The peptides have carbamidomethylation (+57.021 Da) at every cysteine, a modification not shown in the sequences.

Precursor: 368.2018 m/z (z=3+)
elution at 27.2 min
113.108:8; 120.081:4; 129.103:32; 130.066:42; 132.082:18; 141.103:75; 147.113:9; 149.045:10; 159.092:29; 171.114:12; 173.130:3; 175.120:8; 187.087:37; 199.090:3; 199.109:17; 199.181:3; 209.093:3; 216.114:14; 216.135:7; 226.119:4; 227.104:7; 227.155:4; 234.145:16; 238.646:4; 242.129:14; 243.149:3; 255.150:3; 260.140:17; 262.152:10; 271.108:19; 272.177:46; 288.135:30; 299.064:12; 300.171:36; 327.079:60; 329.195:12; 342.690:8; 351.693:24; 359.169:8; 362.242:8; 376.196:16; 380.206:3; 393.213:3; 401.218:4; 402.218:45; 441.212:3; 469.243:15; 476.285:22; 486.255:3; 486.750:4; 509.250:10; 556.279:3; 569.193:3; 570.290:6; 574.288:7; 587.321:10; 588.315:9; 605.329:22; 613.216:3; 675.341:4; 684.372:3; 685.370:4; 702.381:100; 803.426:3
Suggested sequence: LWTPENKSK
Chance of being right: 0.99
Modified residues: none | Elemental formula: C50H79N13O15 | Intensity explained: 55% | Source protein: TBC1 domain family member 9 (TBC1D9, Q6ZT07) | Taxon: Homo sapiens | Measured neutral mass: 1101.584 Da | Residues the ladder does not order: L1-W2
Annotated peaks:
113.108:8 none; 120.081:4 none; 129.103:32 y1-H2O; 130.066:42 none; 132.082:18 none; 141.103:75 none; 147.113:9 y1; 149.045:10 none; 159.092:29 imm W; 171.114:12 TP-CO internal; 173.130:3 none; 175.120:8 none; 187.087:37 none; 199.090:3 none; 199.109:17 TP internal; 199.181:3 none; 209.093:3 PE-H2O internal; 216.114:14 none; 216.135:7 y2-H2O; 226.119:4 none; 227.104:7 PE internal; 227.155:4 none; 234.145:16 y2; 238.646:4 y4++; 242.129:14 none; 243.149:3 none; 255.150:3 none; 260.140:17 WT-CO internal; 262.152:10 none; 271.108:19 none; 272.177:46 a2; 288.135:30 WT internal; 299.064:12 none; 300.171:36 b2; 327.079:60 none; 329.195:12 none; 342.690:8 y6-H2O++; 351.693:24 y6++; 359.169:8 none; 362.242:8 y3; 376.196:16 none; 380.206:3 none; 393.213:3 y7-H2O++; 401.218:4 b3; 402.218:45 y7++; 441.212:3 none; 469.243:15 PENK internal; 476.285:22 y4; 486.255:3 y8-H2O++; 486.750:4 y8-NH3++; 509.250:10 none; 556.279:3 none; 569.193:3 none; 570.290:6 none; 574.288:7 none; 587.321:10 y5-H2O; 588.315:9 none; 605.329:22 y5; 613.216:3 none; 675.341:4 none; 684.372:3 y6-H2O; 685.370:4 none; 702.381:100 y6; 803.426:3 y7

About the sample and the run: The sample under study is from Homo sapiens. For digestion, trypsin was used. Fragmentation technique: HCD.